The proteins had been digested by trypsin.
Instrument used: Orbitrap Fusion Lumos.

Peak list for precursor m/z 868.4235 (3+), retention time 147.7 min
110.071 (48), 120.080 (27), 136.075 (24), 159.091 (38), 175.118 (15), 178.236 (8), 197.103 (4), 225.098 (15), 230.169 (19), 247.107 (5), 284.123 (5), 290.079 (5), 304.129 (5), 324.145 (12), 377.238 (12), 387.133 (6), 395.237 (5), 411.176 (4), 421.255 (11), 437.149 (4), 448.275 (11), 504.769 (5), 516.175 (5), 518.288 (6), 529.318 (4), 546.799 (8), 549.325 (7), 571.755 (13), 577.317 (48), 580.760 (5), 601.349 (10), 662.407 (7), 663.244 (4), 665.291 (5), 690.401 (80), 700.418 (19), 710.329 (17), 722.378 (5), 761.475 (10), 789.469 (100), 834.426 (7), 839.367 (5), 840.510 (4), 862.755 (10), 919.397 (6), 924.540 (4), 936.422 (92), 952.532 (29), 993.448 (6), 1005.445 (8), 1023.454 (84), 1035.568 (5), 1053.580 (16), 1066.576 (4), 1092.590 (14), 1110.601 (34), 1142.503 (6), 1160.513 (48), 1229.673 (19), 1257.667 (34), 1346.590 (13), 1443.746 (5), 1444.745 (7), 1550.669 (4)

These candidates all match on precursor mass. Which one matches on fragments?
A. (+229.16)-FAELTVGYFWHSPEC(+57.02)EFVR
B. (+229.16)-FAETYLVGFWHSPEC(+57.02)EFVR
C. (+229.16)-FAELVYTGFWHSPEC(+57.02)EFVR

Best fit: C

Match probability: 99%
Peaks accounted for:
  110.071 immonium H
  120.080 immonium F
  136.075 immonium Y
  159.091 immonium W
  175.118 y1
  197.103 internal-HS-CO
  225.098 internal-HS
  230.169 intact tag
  290.079 internal-EC(+57.02)
  324.145 internal-WH
  377.238 b1
  387.133 internal-PEC(+57.02)
  411.176 internal-WHS
  421.255 y3
  437.149 internal-C(+57.02)EF
  448.275 b2
  516.175 internal-PEC(+57.02)E
  549.325 a3
  571.755 y9-H2O(2+)
  577.317 b3
  580.760 y9(2+)
  662.407 a4
  663.244 internal-PEC(+57.02)EF
  665.291 y10-NH3(2+)
  690.401 b4
  710.329 y5
  761.475 a5
  789.469 b5
  834.426 b12(2+)
  839.367 y6
  862.755 p-NH3(3+)
  919.397 y7-NH3
  924.540 a6
  936.422 y7
  952.532 b6
  1005.445 y8-H2O
  1023.454 y8
  1035.568 b7-H2O
  1053.580 b7
  1092.590 b8-H2O
  1110.601 b8
  1142.503 y9-H2O
  1160.513 y9
  1229.673 a9
  1257.667 b9
  1346.590 y10
  1443.746 b10
  1444.745 b10 M+1
  1550.669 y12